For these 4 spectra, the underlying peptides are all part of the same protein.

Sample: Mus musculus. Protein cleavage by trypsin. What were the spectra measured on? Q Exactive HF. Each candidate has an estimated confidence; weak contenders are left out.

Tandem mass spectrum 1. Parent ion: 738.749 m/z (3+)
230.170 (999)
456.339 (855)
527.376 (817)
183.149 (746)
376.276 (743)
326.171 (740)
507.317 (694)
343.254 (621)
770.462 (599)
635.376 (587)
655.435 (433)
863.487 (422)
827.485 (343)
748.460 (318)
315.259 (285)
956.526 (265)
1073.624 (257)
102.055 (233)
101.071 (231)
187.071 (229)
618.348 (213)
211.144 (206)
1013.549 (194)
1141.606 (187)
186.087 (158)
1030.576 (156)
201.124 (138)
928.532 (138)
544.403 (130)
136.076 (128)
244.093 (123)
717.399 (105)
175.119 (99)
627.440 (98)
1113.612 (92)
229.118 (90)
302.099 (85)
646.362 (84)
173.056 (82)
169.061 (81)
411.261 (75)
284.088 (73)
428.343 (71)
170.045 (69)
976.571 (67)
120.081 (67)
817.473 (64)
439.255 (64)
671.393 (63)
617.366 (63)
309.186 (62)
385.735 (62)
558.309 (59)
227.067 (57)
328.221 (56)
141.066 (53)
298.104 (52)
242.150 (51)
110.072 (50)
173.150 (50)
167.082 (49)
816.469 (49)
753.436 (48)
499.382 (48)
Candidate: (+229.16)-ILAQDGEGQPIDIQMK(+229.16)
Estimated confidence: very high
Fragment ions:
y1: 376.28
y2: 507.32
y3: 635.38
y4: 748.46
y5: 863.49
y6: 976.57
y7: 1073.62
b1: 343.25
b2: 456.34
b3: 527.38
b4: 655.44
b5: 770.46
b6: 827.49
b7: 956.53
b8: 1013.55
b9: 1141.61
y3-18: 617.37
y3-17: 618.35
b5-17: 753.44
a1: 315.26
a2: 428.34
a3: 499.38
a4: 627.44
a7: 928.53
a9: 1113.61
int GE-18: 169.06
int DG: 173.06
int PI-28: 183.15
int GQ: 186.09
int GE: 187.07
int ID-28: 201.12
int PI: 211.14
int ID: 229.12
int IQ: 242.15
int QD: 244.09
int DGE-18: 284.09
int DGE: 302.10
int PID: 326.17
int PIDI: 439.26
imm Q: 101.07
imm E: 102.06
intact tag: 230.17

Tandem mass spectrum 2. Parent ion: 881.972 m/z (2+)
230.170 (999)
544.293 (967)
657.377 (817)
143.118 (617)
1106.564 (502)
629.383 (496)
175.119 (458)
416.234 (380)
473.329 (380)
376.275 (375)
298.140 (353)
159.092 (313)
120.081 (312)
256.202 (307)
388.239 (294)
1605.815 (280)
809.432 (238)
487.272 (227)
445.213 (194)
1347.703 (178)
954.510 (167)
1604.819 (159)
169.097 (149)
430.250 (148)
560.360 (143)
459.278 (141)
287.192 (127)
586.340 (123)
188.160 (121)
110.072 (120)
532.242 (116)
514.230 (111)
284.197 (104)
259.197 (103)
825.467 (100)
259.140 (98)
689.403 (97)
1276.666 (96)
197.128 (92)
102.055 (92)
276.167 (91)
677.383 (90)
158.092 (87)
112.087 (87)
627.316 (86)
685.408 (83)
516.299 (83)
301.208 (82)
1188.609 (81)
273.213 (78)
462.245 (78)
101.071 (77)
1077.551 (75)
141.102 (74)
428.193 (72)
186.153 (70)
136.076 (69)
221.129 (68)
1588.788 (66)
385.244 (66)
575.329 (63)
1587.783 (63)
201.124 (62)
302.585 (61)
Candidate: (+229.16)-GEAGIPAEFSIWTR
Estimated confidence: very high
Fragment ions:
y1: 175.12
y2: 276.17
y3: 462.25
y4: 575.33
y6: 809.43
y9: 1106.56
y11: 1276.67
y12: 1347.70
b1: 287.19
b2: 416.23
b3: 487.27
b4: 544.29
b5: 657.38
b7: 825.47
b8: 954.51
b10: 1188.61
y1-17: 158.09
y2-17: 259.14
a1: 259.20
a2: 388.24
a3: 459.28
a4: 516.30
a5: 629.38
int PA-28: 141.10
int PA: 169.10
int SI: 201.12
int PAE: 298.14
int PAEFS: 532.24
imm E: 102.06
imm R-17: 112.09
imm F: 120.08
imm W: 159.09
intact tag: 230.17

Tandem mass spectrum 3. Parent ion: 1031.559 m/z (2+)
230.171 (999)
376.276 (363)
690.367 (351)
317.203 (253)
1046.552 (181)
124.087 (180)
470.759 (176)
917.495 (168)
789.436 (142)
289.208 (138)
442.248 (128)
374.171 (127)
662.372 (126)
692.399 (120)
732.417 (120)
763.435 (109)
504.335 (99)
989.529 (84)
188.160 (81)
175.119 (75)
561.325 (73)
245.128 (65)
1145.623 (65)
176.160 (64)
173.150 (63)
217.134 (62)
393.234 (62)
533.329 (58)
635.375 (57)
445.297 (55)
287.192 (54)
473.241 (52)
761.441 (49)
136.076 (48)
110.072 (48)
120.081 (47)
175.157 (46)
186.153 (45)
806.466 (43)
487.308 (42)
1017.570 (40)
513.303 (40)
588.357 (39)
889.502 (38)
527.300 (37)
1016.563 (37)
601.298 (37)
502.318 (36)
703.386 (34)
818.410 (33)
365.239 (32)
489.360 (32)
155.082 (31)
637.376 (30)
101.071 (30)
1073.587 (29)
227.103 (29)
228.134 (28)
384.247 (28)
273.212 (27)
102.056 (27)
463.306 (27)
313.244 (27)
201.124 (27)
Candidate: (+229.16)-SPFEVQVGPEAGMQK(+229.16)
Estimated confidence: very high
Fragment ions:
y1: 376.28
y2: 504.34
y3: 635.38
y4: 692.40
y5: 763.44
y7: 989.53
y8: 1046.55
y9: 1145.62
b1: 317.20
b3: 561.33
b4: 690.37
b5: 789.44
b6: 917.50
b7: 1016.56
b8: 1073.59
y2-17: 487.31
a1: 289.21
a3: 533.33
a4: 662.37
a5: 761.44
a6: 889.50
int GP: 155.08
int PF-28: 217.13
int PE: 227.10
int VQ: 228.13
int PF: 245.13
int PFE: 374.17
int PFEV: 473.24
int PFEVQ: 601.30
imm Q: 101.07
imm E: 102.06
imm F: 120.08
intact tag: 230.17
b7 13C: 1017.57

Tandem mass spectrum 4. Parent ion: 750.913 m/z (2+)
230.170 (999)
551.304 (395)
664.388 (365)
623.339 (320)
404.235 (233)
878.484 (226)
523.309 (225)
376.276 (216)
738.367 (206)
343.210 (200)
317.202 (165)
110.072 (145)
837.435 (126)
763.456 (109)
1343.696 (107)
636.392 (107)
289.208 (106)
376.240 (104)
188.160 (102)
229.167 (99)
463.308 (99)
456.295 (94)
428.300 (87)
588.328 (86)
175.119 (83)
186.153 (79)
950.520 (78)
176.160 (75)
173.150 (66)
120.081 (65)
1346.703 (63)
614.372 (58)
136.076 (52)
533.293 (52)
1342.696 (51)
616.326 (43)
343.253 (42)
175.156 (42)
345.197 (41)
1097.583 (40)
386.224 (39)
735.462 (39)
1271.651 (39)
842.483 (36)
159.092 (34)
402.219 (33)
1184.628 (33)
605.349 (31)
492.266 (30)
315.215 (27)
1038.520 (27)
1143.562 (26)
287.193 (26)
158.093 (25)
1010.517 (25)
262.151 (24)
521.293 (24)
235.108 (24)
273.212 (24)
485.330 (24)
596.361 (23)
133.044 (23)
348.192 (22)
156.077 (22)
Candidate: (+229.16)-SSFLVDC(+57.02)SK(+229.16)
Estimated confidence: very high
Fragment ions:
y1: 376.28
y2: 463.31
y3: 623.34
y4: 738.37
y5: 837.44
y6: 950.52
y7: 1097.58
y8: 1184.63
b1: 317.20
b2: 404.24
b3: 551.30
b4: 664.39
b5: 763.46
b6: 878.48
b7: 1038.52
b2-18: 386.22
b3-18: 533.29
a1: 289.21
a2: 376.24
a3: 523.31
a4: 636.39
a5: 735.46
a7: 1010.52
int SF: 235.11
int SFL: 348.19
imm F: 120.08
imm C(cam): 133.04
intact tag: 230.17

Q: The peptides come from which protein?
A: Filamin-B (Flnb, Q80X90).